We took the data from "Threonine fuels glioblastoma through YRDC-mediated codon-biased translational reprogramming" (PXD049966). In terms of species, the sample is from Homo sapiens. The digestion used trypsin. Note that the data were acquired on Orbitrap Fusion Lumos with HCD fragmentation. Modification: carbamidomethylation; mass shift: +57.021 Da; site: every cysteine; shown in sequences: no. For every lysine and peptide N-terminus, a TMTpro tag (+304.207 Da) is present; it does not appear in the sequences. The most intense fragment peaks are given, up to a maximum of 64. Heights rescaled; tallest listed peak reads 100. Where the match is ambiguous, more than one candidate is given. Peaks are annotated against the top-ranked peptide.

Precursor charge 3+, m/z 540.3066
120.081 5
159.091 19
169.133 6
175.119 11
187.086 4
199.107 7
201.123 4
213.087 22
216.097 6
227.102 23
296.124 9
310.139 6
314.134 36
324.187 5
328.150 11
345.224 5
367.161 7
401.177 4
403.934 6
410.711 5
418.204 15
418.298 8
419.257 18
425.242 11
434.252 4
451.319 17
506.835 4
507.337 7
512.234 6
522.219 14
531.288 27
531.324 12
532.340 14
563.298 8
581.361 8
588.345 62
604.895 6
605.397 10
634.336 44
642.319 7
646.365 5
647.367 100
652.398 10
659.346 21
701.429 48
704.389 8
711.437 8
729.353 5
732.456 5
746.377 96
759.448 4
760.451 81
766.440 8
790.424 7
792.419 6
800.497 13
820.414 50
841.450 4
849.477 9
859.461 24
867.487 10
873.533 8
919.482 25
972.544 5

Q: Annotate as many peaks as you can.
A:
175.119: y1 +R
418.204: y3 +NE
531.288: y4 +L
659.346: y5 +Q
746.377: y6 +S
859.461: y7 +L
972.544: y8 +L
419.257: b1 +N
532.340: b2 +L
647.367: b3 +D
760.451: b4 +L
873.533: b5 +L
401.177: y3-NH3
642.319: y5-NH3
729.353: y6-NH3
841.450: y7-H2O
732.456: a4
201.123: LS internal
216.097: SQ internal

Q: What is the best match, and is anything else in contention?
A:
1. NLDLLSQLNER (99%)
Another precursor seems to contribute: EEAWVIGSVVAR (3+), giving y3 345.224, y5 531.324, b2 563.298, y6 588.345, b3 634.336, y7 701.429, y8 800.497, b4 820.414, b5 919.482